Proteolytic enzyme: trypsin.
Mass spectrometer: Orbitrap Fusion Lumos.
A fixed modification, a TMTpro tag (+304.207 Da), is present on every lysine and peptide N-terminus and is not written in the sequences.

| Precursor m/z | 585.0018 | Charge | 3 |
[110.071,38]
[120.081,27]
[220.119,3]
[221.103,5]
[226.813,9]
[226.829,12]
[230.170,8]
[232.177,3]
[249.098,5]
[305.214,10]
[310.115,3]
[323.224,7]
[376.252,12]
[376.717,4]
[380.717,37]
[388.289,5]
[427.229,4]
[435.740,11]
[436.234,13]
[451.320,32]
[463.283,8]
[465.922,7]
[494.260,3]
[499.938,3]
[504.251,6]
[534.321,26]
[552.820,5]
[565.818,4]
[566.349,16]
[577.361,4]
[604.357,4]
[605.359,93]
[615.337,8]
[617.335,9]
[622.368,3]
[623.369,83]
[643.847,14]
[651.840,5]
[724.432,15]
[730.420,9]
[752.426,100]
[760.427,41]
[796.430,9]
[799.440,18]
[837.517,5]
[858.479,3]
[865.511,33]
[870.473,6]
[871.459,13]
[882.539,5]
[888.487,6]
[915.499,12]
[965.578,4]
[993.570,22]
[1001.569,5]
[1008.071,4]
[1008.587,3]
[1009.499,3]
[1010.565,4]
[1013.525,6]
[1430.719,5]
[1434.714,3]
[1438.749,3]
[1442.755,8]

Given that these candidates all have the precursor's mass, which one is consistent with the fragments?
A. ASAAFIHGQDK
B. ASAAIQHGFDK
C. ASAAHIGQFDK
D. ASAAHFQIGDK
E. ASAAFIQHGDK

Best fit: E
Matches among the b and y ions: 11 for A, 7 for B, 7 for C, 9 for D and 16 for E.

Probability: 0.99
Annotated peaks: 752.43 (b_5) | 605.36 (b_4) | 623.37 (y_3) | 760.43 (y_4) | 110.07 (H immonium) | 380.72 (y_4^2) | 865.51 (b_6) | 451.32 (y_1) | 120.08 (F immonium) | 534.32 (b_3) | 993.57 (b_7) | 566.35 (y_2) | 724.43 (a_5) | 436.23 (y_5-NH3^2) | 871.46 (y_5-NH3) | 376.25 (b_1) | 435.74 (y_5-H2O^2) | 305.21 (whole tag) | 463.28 (b_2) | 888.49 (y_5) | 870.47 (y_5-H2O) | 651.84 (b_10^2) | 837.52 (a_6) | 1001.57 (y_6) | 577.36 (a_4) | 565.82 (b_8^2) | 965.58 (a_7) | 310.12 (internal HGD)